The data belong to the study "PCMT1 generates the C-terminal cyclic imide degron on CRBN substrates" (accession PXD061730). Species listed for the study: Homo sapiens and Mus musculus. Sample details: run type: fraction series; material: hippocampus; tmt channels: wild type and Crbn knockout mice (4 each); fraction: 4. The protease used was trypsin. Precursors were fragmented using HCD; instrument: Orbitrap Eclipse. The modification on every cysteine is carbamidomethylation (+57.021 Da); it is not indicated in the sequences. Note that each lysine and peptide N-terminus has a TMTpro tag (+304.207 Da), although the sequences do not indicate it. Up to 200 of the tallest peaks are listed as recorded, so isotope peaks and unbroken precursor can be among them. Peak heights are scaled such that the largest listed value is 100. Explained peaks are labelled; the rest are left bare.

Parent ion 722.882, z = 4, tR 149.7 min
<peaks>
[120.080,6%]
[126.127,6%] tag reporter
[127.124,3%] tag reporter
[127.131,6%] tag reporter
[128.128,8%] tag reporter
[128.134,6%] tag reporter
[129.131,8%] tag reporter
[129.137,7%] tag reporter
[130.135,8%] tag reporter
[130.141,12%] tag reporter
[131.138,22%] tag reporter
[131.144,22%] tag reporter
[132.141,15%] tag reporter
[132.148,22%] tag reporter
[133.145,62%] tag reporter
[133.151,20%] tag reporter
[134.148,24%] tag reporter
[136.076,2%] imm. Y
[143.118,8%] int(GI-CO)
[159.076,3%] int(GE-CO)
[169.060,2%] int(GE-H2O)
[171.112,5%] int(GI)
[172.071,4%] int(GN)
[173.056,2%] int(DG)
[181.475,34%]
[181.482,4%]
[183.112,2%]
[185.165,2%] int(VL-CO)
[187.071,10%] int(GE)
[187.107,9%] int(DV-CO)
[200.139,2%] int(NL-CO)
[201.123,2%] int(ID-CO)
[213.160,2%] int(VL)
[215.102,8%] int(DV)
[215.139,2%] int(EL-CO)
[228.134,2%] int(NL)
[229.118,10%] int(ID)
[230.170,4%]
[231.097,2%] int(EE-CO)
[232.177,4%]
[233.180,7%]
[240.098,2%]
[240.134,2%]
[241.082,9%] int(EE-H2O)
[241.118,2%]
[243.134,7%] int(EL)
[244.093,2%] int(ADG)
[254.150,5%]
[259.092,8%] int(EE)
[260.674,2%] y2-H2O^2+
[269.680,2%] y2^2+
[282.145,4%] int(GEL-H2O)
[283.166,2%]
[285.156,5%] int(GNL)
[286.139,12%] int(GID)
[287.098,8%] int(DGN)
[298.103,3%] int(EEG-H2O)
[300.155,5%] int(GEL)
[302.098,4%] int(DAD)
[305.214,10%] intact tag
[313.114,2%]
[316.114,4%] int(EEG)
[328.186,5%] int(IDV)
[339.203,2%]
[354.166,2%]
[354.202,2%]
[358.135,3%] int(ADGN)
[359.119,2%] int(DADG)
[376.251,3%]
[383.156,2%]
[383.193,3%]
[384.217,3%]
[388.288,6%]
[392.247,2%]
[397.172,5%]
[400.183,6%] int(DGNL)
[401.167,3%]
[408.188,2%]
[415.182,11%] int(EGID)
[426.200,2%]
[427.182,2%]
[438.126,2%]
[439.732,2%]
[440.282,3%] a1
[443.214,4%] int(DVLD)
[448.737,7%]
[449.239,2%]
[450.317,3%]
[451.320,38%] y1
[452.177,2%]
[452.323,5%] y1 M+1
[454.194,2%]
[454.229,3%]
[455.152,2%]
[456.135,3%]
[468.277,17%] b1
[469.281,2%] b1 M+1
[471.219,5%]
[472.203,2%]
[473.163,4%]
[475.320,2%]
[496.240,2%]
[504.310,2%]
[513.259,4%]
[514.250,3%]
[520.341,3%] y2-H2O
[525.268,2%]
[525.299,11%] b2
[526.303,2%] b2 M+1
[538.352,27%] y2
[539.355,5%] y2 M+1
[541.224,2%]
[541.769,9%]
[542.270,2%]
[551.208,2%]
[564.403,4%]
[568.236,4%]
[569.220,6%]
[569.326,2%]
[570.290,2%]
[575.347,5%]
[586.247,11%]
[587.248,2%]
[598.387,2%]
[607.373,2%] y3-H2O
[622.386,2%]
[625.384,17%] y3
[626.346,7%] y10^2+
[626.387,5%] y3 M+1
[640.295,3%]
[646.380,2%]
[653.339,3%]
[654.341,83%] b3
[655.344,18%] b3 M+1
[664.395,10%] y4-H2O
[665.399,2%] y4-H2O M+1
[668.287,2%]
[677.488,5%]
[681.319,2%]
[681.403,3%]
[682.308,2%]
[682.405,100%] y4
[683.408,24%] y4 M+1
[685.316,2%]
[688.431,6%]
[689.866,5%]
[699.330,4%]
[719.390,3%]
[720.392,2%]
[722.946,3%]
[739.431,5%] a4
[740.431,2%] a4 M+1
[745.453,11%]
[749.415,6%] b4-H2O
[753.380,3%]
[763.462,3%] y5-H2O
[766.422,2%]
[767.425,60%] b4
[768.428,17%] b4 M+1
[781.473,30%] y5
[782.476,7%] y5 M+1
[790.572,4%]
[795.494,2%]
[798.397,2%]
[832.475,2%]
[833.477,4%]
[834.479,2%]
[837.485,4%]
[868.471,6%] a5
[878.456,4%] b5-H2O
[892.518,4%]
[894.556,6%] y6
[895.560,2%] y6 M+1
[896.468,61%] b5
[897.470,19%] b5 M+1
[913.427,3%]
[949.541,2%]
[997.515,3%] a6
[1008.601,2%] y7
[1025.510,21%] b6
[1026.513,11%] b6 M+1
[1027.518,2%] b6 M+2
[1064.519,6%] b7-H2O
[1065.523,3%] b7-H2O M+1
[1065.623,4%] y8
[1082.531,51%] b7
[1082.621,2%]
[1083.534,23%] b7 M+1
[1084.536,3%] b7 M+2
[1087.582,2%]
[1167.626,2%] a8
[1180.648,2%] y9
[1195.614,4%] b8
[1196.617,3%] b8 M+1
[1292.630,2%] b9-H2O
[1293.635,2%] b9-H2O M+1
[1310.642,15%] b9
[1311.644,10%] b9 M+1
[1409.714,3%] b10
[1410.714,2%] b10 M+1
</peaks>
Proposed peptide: YGELEEGIDVLDADGNLVGSSK 99%
Modifications: only the fixed ones
Molecular formula: C113[13C]14H204N26[15N]4O45
Matched intensity: 79%
Bond coverage: 20 of 21
Neutral mass: 2887.499 Da
Looks chimeric with: AGAALGFGTDNVILIK/3 at m/z 723.44, with 504.310 [b3] | 564.403 [y2] | 575.347 [b4] | 677.488 [y3] | 688.431 [b5] | 745.453 [b6] | 790.572 [y4] | 892.518 [b7] | 949.541 [b8]